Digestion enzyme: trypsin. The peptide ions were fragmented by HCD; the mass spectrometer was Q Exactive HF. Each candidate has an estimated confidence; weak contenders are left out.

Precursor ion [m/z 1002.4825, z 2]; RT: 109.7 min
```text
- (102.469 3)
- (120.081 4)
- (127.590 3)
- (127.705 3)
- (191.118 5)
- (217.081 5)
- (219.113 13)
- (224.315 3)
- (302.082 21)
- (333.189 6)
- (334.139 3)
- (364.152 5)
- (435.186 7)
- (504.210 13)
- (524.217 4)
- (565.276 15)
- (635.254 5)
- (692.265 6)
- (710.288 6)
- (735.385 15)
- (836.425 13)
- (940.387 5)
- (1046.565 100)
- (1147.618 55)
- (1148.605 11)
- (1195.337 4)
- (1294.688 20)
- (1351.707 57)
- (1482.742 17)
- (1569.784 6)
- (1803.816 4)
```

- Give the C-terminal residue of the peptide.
  Arginine, symbol R.

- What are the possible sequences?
  AFDTSMGFTPLTGLTMGTR - high

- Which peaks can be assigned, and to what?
  120.081	imm. F
191.118	a2
217.081	int. DT
219.113	b2
333.189	y3
334.139	b3
364.152	int. FDT
435.186	b4
504.210	b5-18
565.276	y5
635.254	b6-18
692.265	b7-18
710.288	b7
735.385	y7
836.425	y8
940.387	b9-18
1046.565	y10
1147.618	y11
1294.688	y12
1351.707	y13
1482.742	y14
1569.784	y15